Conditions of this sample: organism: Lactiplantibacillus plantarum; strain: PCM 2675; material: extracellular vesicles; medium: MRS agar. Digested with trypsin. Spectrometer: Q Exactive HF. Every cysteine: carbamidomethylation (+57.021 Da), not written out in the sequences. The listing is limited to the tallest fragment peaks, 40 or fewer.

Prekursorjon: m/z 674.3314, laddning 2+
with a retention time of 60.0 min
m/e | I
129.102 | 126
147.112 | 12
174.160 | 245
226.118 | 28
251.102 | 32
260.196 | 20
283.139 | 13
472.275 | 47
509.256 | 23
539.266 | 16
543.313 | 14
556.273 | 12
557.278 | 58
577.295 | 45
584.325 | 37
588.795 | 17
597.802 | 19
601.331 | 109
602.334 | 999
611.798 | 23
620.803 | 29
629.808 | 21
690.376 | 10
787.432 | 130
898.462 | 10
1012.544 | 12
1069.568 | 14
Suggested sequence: DYGPQPFAPDLK
ID confidence: 90%
Mods: none; Formula: C63H90N14O19; Theoretical neutral mass: 1346.6507 Da; Precursor mass error: -1.8 ppm; Bond coverage: 8 of 11; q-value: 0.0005
Marked peaks:
  787.43 y7
  129.10 y1-H2O
  472.28 y4
  251.10 a2
  260.20 y2
  1069.57 y10
  543.31 y5
  147.11 y1
  1012.54 y9
  690.38 y6
  898.46 y8-NH3